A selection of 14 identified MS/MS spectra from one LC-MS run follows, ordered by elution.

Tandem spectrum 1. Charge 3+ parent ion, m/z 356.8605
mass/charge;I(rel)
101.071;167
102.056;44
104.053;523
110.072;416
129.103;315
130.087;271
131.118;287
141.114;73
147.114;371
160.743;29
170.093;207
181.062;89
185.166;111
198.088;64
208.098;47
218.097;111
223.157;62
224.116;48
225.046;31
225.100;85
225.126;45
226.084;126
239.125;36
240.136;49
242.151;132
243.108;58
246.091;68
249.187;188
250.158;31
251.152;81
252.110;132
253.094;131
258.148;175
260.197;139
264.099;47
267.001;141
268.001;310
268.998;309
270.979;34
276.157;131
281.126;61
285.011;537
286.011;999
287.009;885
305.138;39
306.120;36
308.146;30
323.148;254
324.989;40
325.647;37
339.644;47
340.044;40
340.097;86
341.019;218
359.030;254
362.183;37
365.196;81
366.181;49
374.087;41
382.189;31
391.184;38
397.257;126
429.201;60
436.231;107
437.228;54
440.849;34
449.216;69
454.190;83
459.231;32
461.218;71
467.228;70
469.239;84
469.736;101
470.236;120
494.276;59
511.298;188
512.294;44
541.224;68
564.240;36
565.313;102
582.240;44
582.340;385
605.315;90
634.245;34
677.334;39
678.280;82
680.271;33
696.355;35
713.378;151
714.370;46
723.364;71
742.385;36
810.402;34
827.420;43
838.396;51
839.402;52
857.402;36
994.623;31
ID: IQNMANHIK
Confidence: 99%
Alternative assignments: none
Molecular formula: C45H77N15O13S
Fragment matches: immonium Q = 101.071, immonium M = 104.053, immonium H = 110.072, y1-H2O+ = 129.103, y1-NH3+ = 130.087, y1+ = 147.114, b2-NH3+ = 225.126, b2+ = 242.151, y2+ = 260.197, int. ANH = 323.148, int. NHI = 365.196, y3+ = 397.257, int. ANHI = 436.231, int. MANH = 454.190, y8-NH3++ = 469.736, y8-NH3++ M+1 = 470.236, y4-NH3+ = 494.276, y4+ = 511.298, y5-NH3+ = 565.313, y5+ = 582.340, y6-NH3+ = 696.355, y6+ = 713.378, y7-NH3+ = 810.402, y7+ = 827.420

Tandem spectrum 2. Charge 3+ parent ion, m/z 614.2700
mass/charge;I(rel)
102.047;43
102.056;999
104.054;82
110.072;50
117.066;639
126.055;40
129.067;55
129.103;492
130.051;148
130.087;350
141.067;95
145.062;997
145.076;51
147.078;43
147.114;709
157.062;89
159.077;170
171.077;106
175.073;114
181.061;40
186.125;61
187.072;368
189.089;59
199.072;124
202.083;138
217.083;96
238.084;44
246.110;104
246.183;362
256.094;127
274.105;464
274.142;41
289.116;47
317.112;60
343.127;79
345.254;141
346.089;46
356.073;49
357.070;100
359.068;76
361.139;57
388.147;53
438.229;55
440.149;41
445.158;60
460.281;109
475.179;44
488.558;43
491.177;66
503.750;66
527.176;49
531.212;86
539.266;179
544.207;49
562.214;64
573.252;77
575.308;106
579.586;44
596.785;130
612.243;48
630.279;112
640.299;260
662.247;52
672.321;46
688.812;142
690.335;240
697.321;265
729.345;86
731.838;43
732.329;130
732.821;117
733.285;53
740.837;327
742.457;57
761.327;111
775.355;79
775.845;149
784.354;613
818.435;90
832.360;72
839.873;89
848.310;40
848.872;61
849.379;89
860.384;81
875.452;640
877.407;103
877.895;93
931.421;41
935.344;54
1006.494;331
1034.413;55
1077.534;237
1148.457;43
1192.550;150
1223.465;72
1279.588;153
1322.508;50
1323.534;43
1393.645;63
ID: SGESSNSDAMGKDDDVVK
Confidence: 99%
Alternative assignments: none
Molecular formula: C71H117N21O34S
Fragment matches: immonium E = 102.056, immonium M = 104.054, a2+ = 117.066, y1-H2O+ = 129.103, y1-NH3+ = 130.087, b2+ = 145.062, int. SS-CO = 147.078, y1+ = 147.114, int. SS-H2O = 157.062, int. GE-CO = 159.077, int. SS = 175.073, int. GK = 186.125, int. GE = 187.072, int. ES-CO = 189.089, int. ES-H2O = 199.072, int. SN = 202.083, int. ES = 217.083, a3+ = 246.110, y2+ = 246.183, b3-H2O+ = 256.094, b3+ = 274.105, int. SSN = 289.116, int. NSD = 317.112, b4-H2O+ = 343.127, y3+ = 345.254, int. DDD = 346.089, b4+ = 361.139, int. NSDA = 388.147, y8++ = 438.229, int. DDDV = 445.158, y4+ = 460.281, y9++ = 503.750, y10++ = 539.266, b6-H2O+ = 544.207, b6+ = 562.214, y5+ = 575.308, y11++ = 596.785, y12++ = 640.299, y6-H2O+ = 672.321, y13-NH3++ = 688.812, y6+ = 690.335, y13++ = 697.321, y14-H2O++ = 731.838, y14-NH3++ = 732.329, y14++ = 740.837, y15-H2O++ = 775.355, y15-NH3++ = 775.845, y15++ = 784.354, y7+ = 818.435, y16-H2O++ = 839.873, y16++ = 848.872, y16++ M+1 = 849.379, y8+ = 875.452, y9+ = 1006.494, y10+ = 1077.534, y11+ = 1192.550, y12+ = 1279.588, y13+ = 1393.645

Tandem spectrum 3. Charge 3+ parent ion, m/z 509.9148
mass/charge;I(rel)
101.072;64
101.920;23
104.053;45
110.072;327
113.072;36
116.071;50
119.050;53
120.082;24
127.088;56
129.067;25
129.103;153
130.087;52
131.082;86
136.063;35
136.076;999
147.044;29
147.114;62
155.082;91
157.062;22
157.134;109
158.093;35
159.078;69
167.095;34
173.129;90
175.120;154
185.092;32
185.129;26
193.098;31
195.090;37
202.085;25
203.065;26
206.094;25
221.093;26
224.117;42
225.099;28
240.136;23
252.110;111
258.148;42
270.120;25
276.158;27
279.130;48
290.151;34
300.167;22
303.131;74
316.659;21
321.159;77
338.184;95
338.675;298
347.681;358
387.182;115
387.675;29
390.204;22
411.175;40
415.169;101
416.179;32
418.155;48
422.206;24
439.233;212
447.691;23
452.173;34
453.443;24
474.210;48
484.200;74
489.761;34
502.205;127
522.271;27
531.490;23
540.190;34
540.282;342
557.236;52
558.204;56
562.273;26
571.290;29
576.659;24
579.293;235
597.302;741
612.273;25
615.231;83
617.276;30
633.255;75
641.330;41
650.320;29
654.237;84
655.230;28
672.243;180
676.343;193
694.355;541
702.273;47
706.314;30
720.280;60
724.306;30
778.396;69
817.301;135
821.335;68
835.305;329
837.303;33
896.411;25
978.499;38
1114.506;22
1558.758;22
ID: ASNNYSLHDIHEK
Confidence: 99%
Alternative assignments: none
Molecular formula: C65H98N20O23
Fragment matches: immonium H = 110.072, y1-H2O+ = 129.103, y1-NH3+ = 130.087, a2+ = 131.082, immonium Y = 136.076, y1+ = 147.114, b2+ = 159.078, y2-H2O+ = 258.148, y2+ = 276.158, int. SLH = 338.184, y8++ = 489.761, y9++ = 571.290, y5+ = 641.330, y6+ = 778.396, y8+ = 978.499

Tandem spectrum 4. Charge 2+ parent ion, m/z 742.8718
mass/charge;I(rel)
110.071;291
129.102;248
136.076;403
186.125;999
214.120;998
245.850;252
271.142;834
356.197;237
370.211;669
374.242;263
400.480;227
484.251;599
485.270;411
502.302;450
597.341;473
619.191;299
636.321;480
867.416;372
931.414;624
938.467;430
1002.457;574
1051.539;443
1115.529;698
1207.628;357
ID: NVGVLAGNSVHM(ox)DR
Confidence: 90%
Alternative assignments: none
Molecular formula: C60H101N21O21S
Fragment matches: immonium H = 110.071, a2+ = 186.125, b2+ = 214.120, b3+ = 271.142, int. LAGN = 356.197, b4+ = 370.211, y12++ = 636.321, y8-CH4SO+ = 867.416, y8+ = 931.414, y9+ = 1002.457, y10-CH4SO+ = 1051.539, y10+ = 1115.529, y12-CH4SO+ = 1207.628

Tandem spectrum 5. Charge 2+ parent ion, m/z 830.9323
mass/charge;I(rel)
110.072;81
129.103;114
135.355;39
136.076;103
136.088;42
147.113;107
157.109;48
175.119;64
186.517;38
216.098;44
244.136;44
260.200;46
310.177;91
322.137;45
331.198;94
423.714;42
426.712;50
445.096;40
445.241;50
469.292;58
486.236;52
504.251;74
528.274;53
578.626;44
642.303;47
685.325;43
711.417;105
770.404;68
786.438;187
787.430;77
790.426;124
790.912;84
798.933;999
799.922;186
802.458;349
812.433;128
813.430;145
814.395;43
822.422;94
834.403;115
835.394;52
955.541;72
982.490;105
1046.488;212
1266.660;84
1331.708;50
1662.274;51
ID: RSPTGIVLMNM(ox)GGPSK
Confidence: 85%
Alternative assignments: none
Molecular formula: C69H121N21O22S2
Fragment matches: y1-H2O+ = 129.103, y1+ = 147.113, y3+ = 331.198, y5+ = 445.241, b7+ = 711.417, parent-CH4SO++ = 798.933, parent-NH3++ = 822.422, b9+ = 955.541, b13-CH4SO+ = 1266.660

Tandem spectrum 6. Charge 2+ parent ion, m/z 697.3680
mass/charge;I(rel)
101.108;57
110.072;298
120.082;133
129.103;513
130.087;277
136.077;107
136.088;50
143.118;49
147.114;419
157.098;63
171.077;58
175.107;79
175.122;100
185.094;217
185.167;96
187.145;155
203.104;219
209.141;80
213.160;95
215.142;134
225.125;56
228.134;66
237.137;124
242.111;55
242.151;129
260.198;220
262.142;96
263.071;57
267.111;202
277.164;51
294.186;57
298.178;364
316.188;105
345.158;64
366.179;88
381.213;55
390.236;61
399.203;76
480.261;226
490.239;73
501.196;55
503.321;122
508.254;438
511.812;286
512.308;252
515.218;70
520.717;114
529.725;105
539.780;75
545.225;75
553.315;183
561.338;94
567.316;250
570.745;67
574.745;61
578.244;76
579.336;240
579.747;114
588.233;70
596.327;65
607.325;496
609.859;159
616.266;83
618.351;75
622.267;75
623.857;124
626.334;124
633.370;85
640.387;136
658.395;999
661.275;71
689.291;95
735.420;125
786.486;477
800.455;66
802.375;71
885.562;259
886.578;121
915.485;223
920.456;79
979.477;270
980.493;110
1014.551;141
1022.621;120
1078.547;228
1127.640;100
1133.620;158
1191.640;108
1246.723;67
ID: TTLVDM(ox)VDLKDK
Confidence: 99%
Alternative assignments: none
Molecular formula: C59H104N14O22S
Fragment matches: immonium K = 101.108, y1-H2O+ = 129.103, y1-NH3+ = 130.087, y1+ = 147.114, a2+ = 175.107, b2-H2O+ = 185.094, b2+ = 203.104, y2+ = 262.142, b3-H2O+ = 298.178, b3+ = 316.188, y3+ = 390.236, y8++ = 490.239, y4+ = 503.321, y9++ = 539.780, y10++ = 596.327, y5+ = 618.351, y7-CH4SO+ = 800.455, y8-CH4SO+ = 915.485, y8+ = 979.477, y9-CH4SO+ = 1014.551, y9+ = 1078.547, y10-CH4SO+ = 1127.640, y10+ = 1191.640

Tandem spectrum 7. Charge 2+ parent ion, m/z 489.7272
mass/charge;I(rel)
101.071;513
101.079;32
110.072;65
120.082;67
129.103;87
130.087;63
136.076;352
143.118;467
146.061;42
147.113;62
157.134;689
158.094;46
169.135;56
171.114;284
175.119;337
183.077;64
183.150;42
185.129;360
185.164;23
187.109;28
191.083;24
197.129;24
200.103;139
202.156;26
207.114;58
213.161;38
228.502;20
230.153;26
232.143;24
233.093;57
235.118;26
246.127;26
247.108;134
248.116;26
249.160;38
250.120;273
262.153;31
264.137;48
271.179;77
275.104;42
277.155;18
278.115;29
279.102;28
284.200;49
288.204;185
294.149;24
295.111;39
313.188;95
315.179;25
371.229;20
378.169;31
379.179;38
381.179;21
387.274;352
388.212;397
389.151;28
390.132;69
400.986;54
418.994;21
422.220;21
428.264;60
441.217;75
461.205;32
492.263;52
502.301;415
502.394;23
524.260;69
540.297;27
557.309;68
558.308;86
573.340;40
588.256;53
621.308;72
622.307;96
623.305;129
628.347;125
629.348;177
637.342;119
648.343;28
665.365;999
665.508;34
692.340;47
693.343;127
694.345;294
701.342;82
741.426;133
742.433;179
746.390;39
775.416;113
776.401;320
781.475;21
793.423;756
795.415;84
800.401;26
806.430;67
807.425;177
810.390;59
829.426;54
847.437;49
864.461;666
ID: NYLM(ox)FM(ox)K
Confidence: 90%
Alternative assignments: none
Molecular formula: C44H67N9O12S2
Fragment matches: immonium F = 120.082, y1-H2O+ = 129.103, y1-NH3+ = 130.087, immonium Y = 136.076, y1+ = 147.113, y2-CH4SO+ = 230.153, a2+ = 250.120, b2+ = 278.115, y2+ = 294.149, y3+ = 441.217, y4-CH4SO+ = 524.260, y4+ = 588.256, b5-CH4SO+ = 621.308, y5-CH4SO+ = 637.342, y5+ = 701.342, y6-CH4SO+ = 800.401

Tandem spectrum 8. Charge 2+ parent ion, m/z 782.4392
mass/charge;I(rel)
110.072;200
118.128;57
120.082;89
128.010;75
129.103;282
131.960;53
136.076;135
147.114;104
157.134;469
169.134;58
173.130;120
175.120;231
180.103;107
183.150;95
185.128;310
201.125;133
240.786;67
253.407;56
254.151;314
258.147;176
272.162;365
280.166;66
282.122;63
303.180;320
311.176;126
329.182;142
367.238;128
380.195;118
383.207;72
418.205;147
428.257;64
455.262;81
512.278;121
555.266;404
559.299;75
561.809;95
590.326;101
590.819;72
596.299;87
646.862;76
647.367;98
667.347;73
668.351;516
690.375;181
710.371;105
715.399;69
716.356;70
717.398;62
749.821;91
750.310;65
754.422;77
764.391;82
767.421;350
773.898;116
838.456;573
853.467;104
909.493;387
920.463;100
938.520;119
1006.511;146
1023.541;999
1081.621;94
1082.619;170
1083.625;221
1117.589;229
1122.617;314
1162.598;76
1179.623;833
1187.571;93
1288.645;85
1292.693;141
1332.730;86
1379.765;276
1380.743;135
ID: AISLGVNAAVIHDAGR
Confidence: 99%
Alternative assignments: none
Molecular formula: C67H114N22O21
Fragment matches: immonium H = 110.072, a2+ = 157.134, int. IS-CO = 173.130, y1+ = 175.120, b2+ = 185.128, int. IS = 201.125, b3-H2O+ = 254.151, int. SLG = 258.147, b3+ = 272.162, y3+ = 303.180, b4-H2O+ = 367.238, y4+ = 418.205, y10++ = 512.278, y5+ = 555.266, y11++ = 561.809, y12++ = 590.326, y13++ = 646.862, y13++ M+1 = 647.367, y6+ = 668.351, y14++ = 690.375, y7+ = 767.421, y8+ = 838.456, y9+ = 909.493, y10-NH3+ = 1006.511, y10+ = 1023.541, y11+ = 1122.617, y12-NH3+ = 1162.598, y12+ = 1179.623, y13+ = 1292.693, b14+ = 1332.730, y14+ = 1379.765

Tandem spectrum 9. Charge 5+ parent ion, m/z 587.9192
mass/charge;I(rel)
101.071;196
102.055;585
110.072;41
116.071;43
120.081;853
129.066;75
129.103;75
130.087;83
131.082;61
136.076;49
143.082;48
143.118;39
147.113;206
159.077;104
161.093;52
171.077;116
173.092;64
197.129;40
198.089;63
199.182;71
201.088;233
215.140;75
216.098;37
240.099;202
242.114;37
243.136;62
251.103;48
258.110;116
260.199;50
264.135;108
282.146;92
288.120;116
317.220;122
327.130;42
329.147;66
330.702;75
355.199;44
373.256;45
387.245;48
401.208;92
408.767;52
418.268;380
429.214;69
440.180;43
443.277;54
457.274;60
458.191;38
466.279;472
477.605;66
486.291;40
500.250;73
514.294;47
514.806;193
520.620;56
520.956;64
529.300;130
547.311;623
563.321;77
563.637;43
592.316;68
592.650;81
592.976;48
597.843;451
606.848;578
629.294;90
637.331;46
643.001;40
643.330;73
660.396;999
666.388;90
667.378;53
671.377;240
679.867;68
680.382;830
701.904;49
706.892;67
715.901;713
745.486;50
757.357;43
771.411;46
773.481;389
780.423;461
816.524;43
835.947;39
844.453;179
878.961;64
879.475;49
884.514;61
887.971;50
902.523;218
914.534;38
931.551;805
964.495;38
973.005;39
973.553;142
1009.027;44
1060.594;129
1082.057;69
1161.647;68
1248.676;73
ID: LRKPIHADPPSFAEQSTSAEILETGIK
Confidence: 99%
Alternative assignments: none
Molecular formula: C130H211N35O42
Fragment matches: immonium Q = 101.071, immonium E = 102.055, immonium H = 110.072, immonium F = 120.081, y1-H2O+ = 129.103, y1-NH3+ = 130.087, int. SA-CO = 131.082, y1+ = 147.113, int. SA = 159.077, int. AE-CO = 173.092, int. QS-H2O = 198.089, int. AE = 201.088, int. EI-CO = 215.140, int. QS = 216.098, int. EQ-H2O = 240.099, int. EI = 243.136, int. EQ = 258.110, y2+ = 260.199, int. PPS-H2O = 264.135, int. PPS = 282.146, int. SAE = 288.120, y3+ = 317.220, int. AEQ = 329.147, y6++ = 330.702, y7++ = 387.245, int. SAEI = 401.208, b7++ = 408.767, y4+ = 418.268, int. PPSF = 429.214, b8-H2O++ = 457.274, b8++ = 466.279, b13+++ = 477.605, int. PPSFA = 500.250, b9++ = 514.806, b14+++ = 520.620, b14+++ M+1 = 520.956, y5-H2O+ = 529.300, y5+ = 547.311, b16+++ = 592.316, b16+++ M+1 = 592.650, b11-H2O++ = 597.843, b11++ = 606.848, int. PPSFAE = 629.294, y6+ = 660.396, b12-H2O++ = 671.377, y13-H2O++ = 679.867, b12++ = 680.382, b13-H2O++ = 706.892, b13++ = 715.901, b6+ = 745.486, b14-H2O++ = 771.411, y7+ = 773.481, b14++ = 780.423, b7+ = 816.524, b15-NH3++ = 835.947, b15++ = 844.453, b16-H2O++ = 878.961, y8-H2O+ = 884.514, b16++ = 887.971, y8+ = 902.523, b8-NH3+ = 914.534, b8+ = 931.551, b18-H2O++ = 973.005, y9+ = 973.553, y10+ = 1060.594, b20++ = 1082.057, y11+ = 1161.647, y12+ = 1248.676

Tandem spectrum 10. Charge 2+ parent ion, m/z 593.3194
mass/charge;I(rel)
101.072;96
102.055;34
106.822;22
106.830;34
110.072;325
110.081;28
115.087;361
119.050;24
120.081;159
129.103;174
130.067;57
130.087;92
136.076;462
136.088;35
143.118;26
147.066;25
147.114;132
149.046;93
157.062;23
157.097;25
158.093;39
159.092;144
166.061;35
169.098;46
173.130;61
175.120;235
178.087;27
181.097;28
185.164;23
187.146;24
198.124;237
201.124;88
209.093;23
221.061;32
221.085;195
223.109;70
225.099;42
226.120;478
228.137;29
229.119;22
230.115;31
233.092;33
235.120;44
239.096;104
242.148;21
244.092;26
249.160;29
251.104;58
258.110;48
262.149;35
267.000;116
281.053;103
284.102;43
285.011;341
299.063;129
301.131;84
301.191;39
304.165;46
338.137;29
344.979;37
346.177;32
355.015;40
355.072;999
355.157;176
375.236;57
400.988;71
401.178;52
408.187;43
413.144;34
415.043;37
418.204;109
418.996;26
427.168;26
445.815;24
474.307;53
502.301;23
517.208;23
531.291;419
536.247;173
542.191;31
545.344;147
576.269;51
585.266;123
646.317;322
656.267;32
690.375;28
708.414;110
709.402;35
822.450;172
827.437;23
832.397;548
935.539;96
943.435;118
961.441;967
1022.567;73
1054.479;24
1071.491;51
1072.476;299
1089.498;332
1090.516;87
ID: YSLNYAVISR
Confidence: 90%
Alternative assignments: none
Molecular formula: C54H84N14O16
Fragment matches: immonium Y = 136.076, y1-NH3+ = 158.093, y1+ = 175.120, a2+ = 223.109, b2-H2O+ = 233.092, b2+ = 251.104, y2+ = 262.149, b3-H2O+ = 346.177, y3+ = 375.236, y4+ = 474.307, y5+ = 545.344, y7+ = 822.450, y8+ = 935.539, y9+ = 1022.567

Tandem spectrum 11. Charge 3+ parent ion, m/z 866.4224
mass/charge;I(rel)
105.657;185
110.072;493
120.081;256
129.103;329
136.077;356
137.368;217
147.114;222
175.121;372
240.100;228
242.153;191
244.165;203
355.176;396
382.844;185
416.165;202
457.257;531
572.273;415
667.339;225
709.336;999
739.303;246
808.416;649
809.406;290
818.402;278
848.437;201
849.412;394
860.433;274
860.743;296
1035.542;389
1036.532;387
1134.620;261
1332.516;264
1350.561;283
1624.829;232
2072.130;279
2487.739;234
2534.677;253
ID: EQEDPHAIAEDDIVNIVHDAPNR
Confidence: 90%
Alternative assignments: none
Molecular formula: C109H169N33O41
Fragment matches: immonium H = 110.072, y1+ = 175.121, b2-H2O+ = 240.100, y6++ = 355.176, y4+ = 457.257, y5+ = 572.273, y6+ = 709.336, y7+ = 808.416, parent-NH3+++ = 860.743, y9+ = 1035.542, y10+ = 1134.620, b12+ = 1350.561

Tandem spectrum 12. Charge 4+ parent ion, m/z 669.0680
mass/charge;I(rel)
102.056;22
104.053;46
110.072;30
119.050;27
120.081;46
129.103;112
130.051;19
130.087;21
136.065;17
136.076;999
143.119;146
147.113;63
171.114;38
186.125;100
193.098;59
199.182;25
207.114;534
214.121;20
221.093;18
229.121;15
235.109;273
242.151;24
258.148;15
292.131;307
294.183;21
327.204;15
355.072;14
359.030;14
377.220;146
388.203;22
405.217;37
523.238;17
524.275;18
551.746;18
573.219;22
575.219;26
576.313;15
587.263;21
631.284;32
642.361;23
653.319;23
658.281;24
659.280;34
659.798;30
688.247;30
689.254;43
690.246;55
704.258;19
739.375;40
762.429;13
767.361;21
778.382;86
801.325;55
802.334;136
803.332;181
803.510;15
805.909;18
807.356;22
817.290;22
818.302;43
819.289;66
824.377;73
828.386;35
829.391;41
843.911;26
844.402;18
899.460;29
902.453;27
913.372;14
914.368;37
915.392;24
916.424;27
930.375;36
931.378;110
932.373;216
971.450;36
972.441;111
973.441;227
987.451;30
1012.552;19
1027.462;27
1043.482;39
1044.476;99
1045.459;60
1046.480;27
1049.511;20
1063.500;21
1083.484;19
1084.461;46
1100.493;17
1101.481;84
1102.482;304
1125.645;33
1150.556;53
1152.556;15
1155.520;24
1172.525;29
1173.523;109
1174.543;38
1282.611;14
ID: GYGKPSLGGPFHLEDMYGNEFTEK
Confidence: 90%
Alternative assignments: none
Molecular formula: C121H173N29O38S
Fragment matches: immonium E = 102.056, immonium M = 104.053, immonium H = 110.072, immonium F = 120.081, y1-H2O+ = 129.103, y1-NH3+ = 130.087, immonium Y = 136.076, y1+ = 147.113, a2+ = 193.098, b2+ = 221.093, y2-H2O+ = 258.148, b4-H2O+ = 388.203, y4+ = 524.275, y14+++ = 587.263, y5+ = 653.319, y6+ = 767.361, b15++ = 778.382, y7-NH3+ = 807.356, y7+ = 824.377, b16++ = 843.911, b17-H2O++ = 916.424, y8+ = 987.451, y9-H2O+ = 1100.493, y9-NH3+ = 1101.481

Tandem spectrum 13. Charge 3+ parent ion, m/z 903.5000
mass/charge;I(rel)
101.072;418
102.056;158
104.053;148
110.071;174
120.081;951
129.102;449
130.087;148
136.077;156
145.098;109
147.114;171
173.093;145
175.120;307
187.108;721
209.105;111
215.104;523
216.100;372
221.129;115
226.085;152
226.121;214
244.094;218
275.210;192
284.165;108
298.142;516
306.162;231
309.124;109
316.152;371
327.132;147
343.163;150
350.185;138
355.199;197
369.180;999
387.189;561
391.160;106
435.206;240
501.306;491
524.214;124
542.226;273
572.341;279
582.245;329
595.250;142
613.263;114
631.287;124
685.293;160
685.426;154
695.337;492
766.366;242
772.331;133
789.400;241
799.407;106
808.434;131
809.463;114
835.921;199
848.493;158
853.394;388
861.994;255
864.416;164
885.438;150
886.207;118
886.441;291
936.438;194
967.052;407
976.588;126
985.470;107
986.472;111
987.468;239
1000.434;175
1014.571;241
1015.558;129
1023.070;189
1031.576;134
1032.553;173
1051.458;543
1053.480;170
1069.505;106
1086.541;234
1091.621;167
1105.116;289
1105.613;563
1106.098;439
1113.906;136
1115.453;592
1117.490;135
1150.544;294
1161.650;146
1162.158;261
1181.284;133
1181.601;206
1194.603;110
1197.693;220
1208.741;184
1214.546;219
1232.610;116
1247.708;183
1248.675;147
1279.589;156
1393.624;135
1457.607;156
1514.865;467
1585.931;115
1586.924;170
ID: DVTAIFEPLHAPNVIDKYIAPEKK
Confidence: 99%
Alternative assignments: none
Molecular formula: C126H198N30O36
Fragment matches: immonium E = 102.056, immonium H = 110.071, immonium F = 120.081, y1-H2O+ = 129.102, y1-NH3+ = 130.087, immonium Y = 136.077, y1+ = 147.114, a2+ = 187.108, b2+ = 215.104, y2+ = 275.210, b3-H2O+ = 298.142, b3+ = 316.152, int. PEK = 355.199, b4-H2O+ = 369.180, b4+ = 387.189, y4+ = 501.306, y5+ = 572.341, y6+ = 685.426, y7+ = 848.493, y15++ = 861.994, y17++ = 967.052, y8+ = 976.588, y18-NH3++ = 1023.070, y18++ = 1031.576, y9+ = 1091.621, y19++ = 1105.116, y19++ M+1 = 1105.613, y20++ = 1161.650, y20++ M+1 = 1162.158, y22++ = 1247.708, y13+ = 1514.865

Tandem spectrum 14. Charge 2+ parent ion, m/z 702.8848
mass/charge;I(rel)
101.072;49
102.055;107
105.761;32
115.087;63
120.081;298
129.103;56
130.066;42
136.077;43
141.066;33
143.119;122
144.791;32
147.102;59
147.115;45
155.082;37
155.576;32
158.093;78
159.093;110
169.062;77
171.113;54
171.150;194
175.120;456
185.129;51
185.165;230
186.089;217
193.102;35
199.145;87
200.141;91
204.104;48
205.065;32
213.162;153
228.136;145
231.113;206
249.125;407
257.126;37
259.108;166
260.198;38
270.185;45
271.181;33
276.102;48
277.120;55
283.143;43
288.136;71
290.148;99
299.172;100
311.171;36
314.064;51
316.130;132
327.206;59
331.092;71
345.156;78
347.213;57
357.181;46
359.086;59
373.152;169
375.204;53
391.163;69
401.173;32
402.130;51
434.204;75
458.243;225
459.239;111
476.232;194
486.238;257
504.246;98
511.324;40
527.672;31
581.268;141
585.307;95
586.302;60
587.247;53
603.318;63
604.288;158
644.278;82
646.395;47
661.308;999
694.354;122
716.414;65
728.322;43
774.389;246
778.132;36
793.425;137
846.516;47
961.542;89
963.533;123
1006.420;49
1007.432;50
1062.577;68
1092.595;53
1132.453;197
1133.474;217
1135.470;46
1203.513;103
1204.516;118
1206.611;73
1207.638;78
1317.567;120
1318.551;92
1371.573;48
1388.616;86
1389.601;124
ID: VVNMDSISWLIK
Confidence: 90%
Alternative assignments: none
Molecular formula: C64H105N15O18S
Fragment matches: y1-H2O+ = 129.103, y1+ = 147.115, immonium W = 159.093, a2+ = 171.150, b2+ = 199.145, y2+ = 260.198, y5+ = 646.395, y7+ = 846.516, y8+ = 961.542, y9+ = 1092.595, y10+ = 1206.611

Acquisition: The sample was prepared from Saccharomyces cerevisiae. Conditions of this sample: material: mitochondria; genotype: fmp40 deletion; method: Orbitrap Exploris 480, DDA positive mode. Digestion enzyme: trypsin. Spectra were acquired by HCD fragmentation.